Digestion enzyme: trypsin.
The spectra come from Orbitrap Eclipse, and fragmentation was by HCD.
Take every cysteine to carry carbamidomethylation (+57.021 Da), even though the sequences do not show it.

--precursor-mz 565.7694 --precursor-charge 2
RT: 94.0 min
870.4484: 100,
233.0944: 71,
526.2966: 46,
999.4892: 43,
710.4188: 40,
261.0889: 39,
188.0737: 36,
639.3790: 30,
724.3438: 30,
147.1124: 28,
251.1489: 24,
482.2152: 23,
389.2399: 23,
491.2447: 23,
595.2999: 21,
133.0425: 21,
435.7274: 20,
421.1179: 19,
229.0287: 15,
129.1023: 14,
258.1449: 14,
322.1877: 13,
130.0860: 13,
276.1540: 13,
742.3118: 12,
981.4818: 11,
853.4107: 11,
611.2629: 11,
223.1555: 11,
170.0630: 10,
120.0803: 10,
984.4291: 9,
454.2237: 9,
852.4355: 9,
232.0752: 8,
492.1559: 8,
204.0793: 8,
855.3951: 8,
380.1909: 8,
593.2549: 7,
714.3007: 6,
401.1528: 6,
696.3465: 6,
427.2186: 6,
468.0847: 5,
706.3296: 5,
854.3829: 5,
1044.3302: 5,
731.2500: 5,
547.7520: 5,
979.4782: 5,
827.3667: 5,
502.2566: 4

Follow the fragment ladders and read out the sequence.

The precursor's neutral mass is 1129.524 Da, given m/z 565.7694 and charge 2+.

The y ions, taken from the C-terminus, build up from water plus a proton (19.018):
y1 147.1124: +128.0946 = K
y2 276.1540: +129.0416 = E
y3 389.2399: +113.0859 = L/I
y4 526.2966: +137.0567 = H
y5 639.3790: +113.0824 = L/I
y6 710.4188: +71.0398 = A
y7 870.4484: +160.0296 = C(+57.02)
y8 999.4892: +129.0408 = E
From: last y ion; to: whole peptide (MH+); difference: 131.04 = M

Stepping through the b ions from the N-terminus, beginning from a proton (1.007):
b2 261.0889: +260.0816 = a gap that could be E + M
b3 421.1179: +160.0290 = C(+57.02)
b4 492.1559: +71.0380 = A
b? 984.4291: +492.2732 = unidentified residues
MH+ - H2O - last b ion: 128.09 = K

Peptide: MECALHLEK | calculated mass: 1129.526 Da. The steps do not tell L from I, so the letters chosen there are not shown by the ladders.

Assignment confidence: 99%
Explained peaks:
147.1124 → y1
276.1540 → y2
389.2399 → y3
526.2966 → y4
639.3790 → y5
710.4188 → y6
870.4484 → y7
435.7274 → y7^2
999.4892 → y8
261.0889 → b2
421.1179 → b3
492.1559 → b4
984.4291 → b8
129.1023 → y1-H2O
130.0860 → y1-NH3
258.1449 → y2-H2O
852.4355 → y7-H2O
853.4107 → y7-NH3
427.2186 → y7-NH3^2
981.4818 → y8-H2O
491.2447 → y8-H2O^2
233.0944 → a2
204.0793 → int CA-CO
223.1555 → int LH-CO
232.0752 → int CA
251.1489 → int LH
322.1877 → int ALH
380.1909 → int HLE
482.2152 → int CALH
133.0425 → imm. C(cam)